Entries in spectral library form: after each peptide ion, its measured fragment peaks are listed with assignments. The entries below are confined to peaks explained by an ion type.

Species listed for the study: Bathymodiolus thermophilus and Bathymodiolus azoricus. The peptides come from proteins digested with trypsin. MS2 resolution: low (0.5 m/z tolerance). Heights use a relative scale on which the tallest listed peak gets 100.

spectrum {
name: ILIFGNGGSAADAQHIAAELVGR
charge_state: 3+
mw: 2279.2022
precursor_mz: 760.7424
Product m/z rel. int. %         Ion
===================================
     227.22           3          b2
     340.44           3          b3
     641.46           4      b6-NH3
     644.41           3          y6
     647.90           9       y20^3
     676.01           8       y13^2
     679.80          15 y21-H2O^3 or y21-NH3^3
     685.59          48       y21^3
     711.56           5       y14^2
     783.65          13 y16^2 or b16^2
     812.17          20       y17^2
     869.23          16       y18^2
     897.74          68       y19^2
     971.24         100       y20^2
    1027.81          69       y21^2
    1084.40           3       y22^2
}
Match probability: 99%

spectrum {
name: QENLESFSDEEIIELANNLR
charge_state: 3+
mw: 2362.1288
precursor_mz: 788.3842
Product m/z rel. int. %         Ion
===================================
     516.34         100          y4
     517.32          20      y4 M+1
     587.37          81          y5
     588.38          22      y5 M+1
     614.33          26          b5
     655.08          14       b11^2
     700.50          45          y6
     701.53          16      y6 M+1
     702.55          16   b12-H2O^2
     711.55          48       b12^2
     768.02          57       b13^2
     823.61          18 b14-H2O^2 or y14-NH3^2
     829.61          50          y7
     830.48          22      y7 M+1
     832.66          75       b14^2
     848.51          17          b7
     880.25          15   b15-H2O^2
     889.07          72       b15^2
     915.70          18   b16-H2O^2
     924.74          51       b16^2
     942.65          31          y8
     943.63          16      y8 M+1
    1038.76          35       b18^2
    1050.46          15          b9
    1095.30          48       b19^2
    1308.55          32         b11
    1309.65          16     b11 M+1
    1421.64          18         b12
    1422.65          17     b12 M+1
}
Match probability: 99%

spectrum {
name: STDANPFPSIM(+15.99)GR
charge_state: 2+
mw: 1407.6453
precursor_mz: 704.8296
Product m/z rel. int. %         Ion
===================================
     375.16           5          b4
     379.27           4          y3
     460.83           6        y8^2
     471.19          10      b5-H2O
     472.17          12      b5-NH3
     489.19          18          b5
     517.92           4        y9^2
     579.33           4          y5
     586.27           3          b6
     610.93           3       y11^2
     676.38          48          y6
     677.36          11      y6 M+1
     695.72          14  prec-H2O^2
     715.27           3      b7-H2O
     716.35           9      b7-NH3
     717.47           2  b7-NH3 M+1
     733.41          12          b7
     734.42           4      b7 M+1
     823.53           4          y7
     920.47         100          y8
     921.47          44      y8 M+1
    1034.49          11          y9
    1035.50           4      y9 M+1
}
Match probability: 99%